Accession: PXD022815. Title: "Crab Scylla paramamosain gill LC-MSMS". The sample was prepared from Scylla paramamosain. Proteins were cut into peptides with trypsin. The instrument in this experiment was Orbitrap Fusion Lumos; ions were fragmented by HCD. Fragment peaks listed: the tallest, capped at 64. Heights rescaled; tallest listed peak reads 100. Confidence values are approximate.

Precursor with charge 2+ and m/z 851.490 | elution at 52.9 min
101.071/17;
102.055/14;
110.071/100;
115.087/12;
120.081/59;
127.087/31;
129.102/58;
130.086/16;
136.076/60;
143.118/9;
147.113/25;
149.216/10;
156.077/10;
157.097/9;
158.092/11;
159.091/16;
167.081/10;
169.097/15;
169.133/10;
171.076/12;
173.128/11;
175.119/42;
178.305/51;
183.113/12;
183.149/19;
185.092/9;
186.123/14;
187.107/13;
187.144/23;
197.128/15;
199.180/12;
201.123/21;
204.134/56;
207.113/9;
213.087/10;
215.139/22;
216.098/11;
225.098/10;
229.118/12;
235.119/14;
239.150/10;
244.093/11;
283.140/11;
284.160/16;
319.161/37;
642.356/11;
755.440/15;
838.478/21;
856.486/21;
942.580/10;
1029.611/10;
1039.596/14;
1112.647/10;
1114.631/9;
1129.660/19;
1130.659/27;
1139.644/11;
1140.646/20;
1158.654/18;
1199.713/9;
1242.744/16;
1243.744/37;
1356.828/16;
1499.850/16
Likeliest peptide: VRDGITLTLSTLIDGK
Reliability: 0.90
Explained intensity: 24%; Cleavages seen: 6 of 15; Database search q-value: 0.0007; Source protein: Voltage-dependent anion-selective channel protein 3 (O3P69_020226, A0AAW0TLF0); Stretches of unproven order: V1-T6, L9-I13
Explained peaks:
| m/z | ion |
|---|---|
| 129.102 | y1-H2O |
| 130.086 | y1-NH3 |
| 147.113 | y1 |
| 186.123 | y2-H2O |
| 187.107 | y2-NH3 |
| 204.134 | y2 |
| 239.150 | b2-NH3 |
| 319.161 | y3 |
| 642.356 | b6 |
| 755.440 | b7 |
| 838.478 | b8-H2O |
| 856.486 | b8 |
| 1139.644 | b11-H2O |